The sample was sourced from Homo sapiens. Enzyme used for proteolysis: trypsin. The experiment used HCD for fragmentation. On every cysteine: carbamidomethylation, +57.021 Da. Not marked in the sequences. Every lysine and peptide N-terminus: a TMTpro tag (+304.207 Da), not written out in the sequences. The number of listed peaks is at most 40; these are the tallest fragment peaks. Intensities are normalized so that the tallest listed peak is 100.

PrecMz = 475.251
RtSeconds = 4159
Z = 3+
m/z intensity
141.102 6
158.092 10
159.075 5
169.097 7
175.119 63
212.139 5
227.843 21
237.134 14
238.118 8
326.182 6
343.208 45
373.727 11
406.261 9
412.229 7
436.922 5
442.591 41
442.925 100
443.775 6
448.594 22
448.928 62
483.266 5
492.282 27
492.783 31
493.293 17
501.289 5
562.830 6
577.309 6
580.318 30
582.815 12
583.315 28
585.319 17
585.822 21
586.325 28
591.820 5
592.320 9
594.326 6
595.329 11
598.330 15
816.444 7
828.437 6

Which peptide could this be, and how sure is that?
TSPRPAS(ph)PAR
Conf.: high

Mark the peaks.
175.119	y1
343.208	y3
442.591	p-H3PO4³⁺
492.783	b7-H3PO4²⁺ iso1
580.318	y6-H3PO4
492.282	b7-H3PO4²⁺
493.293	b2
373.727	b4²⁺
158.092	y1-NH3
406.261	b1
412.229	y4-H3PO4
326.182	y3-NH3
483.266	y5-H3PO4

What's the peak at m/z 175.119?
The ion observed at m/z 175.119 is y1. It represents the last residue (R), charge 1+.

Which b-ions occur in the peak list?
b1, b2 and b4.

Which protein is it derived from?
Histone-lysine N-methyltransferase SETD1A (SETD1A, O15047), residues 458 to 467.